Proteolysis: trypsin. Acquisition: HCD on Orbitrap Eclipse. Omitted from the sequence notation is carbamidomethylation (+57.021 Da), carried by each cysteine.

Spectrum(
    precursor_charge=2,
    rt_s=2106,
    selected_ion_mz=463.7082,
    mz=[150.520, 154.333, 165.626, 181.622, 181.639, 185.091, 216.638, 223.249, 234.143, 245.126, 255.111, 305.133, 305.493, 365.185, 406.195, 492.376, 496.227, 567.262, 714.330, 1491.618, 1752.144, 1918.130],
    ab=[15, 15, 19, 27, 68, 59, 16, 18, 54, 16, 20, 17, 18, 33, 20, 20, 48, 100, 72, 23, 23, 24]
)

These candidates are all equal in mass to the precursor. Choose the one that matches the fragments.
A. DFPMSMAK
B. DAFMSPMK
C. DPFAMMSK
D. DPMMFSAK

The answer is DPFAMMSK, option C.

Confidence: 0.99
Matched peaks:
185.09  a2
234.14  y2
245.13  int PF
365.19  y3
406.20  y7++
496.23  y4
567.26  y5
714.33  y6